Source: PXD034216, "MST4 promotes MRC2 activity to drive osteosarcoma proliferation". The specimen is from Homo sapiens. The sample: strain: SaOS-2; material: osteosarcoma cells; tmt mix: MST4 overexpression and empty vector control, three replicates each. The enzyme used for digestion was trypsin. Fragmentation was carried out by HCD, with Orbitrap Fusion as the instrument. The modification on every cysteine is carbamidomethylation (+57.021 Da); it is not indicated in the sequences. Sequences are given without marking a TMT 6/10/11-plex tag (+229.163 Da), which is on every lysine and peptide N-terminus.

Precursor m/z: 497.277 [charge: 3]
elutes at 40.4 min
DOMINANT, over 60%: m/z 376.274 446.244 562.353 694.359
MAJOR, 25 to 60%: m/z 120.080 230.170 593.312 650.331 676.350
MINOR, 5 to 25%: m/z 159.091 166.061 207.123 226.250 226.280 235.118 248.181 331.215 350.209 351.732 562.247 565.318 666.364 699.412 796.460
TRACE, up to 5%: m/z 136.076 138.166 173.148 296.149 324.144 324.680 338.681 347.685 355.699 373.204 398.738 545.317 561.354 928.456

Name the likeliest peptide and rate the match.
TDFTPHWK
Reliability: near certain

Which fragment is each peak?
376.274 -> y1, 562.353 -> y2, 699.412 -> y3, 350.209 -> y3(2+), 796.460 -> y4, 398.738 -> y4(2+), 331.215 -> b1, 446.244 -> b2, 593.312 -> b3, 694.359 -> b4, 676.350 -> b4-18, 565.318 -> a3, 666.364 -> a4, 207.123 -> int. PH-28, 235.118 -> int. PH, 296.149 -> int. HW-28, 324.144 -> int. HW, 120.080 -> imm. F, 159.091 -> imm. W, 230.170 -> cleaved tag

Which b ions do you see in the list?
b1, b2, b3 and b4.